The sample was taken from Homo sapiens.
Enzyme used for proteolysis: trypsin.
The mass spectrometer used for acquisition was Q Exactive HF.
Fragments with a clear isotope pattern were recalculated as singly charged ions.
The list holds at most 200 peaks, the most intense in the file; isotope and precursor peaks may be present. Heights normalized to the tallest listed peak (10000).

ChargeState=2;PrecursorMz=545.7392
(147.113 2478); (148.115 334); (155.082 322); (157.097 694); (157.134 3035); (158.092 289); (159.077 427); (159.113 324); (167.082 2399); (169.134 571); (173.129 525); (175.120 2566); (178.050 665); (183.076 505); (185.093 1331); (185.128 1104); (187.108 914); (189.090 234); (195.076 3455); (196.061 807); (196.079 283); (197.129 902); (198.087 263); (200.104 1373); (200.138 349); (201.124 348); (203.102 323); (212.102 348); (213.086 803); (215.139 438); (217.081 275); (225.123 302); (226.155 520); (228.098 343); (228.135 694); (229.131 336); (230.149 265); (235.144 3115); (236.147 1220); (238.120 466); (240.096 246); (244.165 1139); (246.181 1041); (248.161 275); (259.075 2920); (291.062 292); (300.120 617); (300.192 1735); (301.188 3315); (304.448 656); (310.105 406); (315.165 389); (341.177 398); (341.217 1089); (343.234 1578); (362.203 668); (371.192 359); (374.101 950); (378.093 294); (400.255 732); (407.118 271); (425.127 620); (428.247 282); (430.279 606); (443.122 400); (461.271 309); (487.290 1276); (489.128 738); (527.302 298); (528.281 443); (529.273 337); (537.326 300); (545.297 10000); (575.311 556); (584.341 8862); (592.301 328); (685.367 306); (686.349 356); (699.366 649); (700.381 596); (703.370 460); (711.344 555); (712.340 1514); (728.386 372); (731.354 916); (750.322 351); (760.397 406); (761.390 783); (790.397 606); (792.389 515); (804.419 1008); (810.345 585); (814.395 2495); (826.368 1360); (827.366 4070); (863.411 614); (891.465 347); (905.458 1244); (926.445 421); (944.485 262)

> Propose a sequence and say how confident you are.
1) EM[Oxidation]DDPSVGPK [0.99]

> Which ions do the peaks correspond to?
147.113  y1
148.115  y1 M+1
213.086  b2-CH4SO
226.155  y2-H2O
235.144  y5-H2O++
244.165  y2
259.075  b2-H2O
300.120  internal DPS
301.188  y3
374.101  b3-H2O
400.255  y4
487.290  y5
489.128  b4-H2O
584.341  y6
699.366  y7
814.395  y8

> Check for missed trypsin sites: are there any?
None were missed.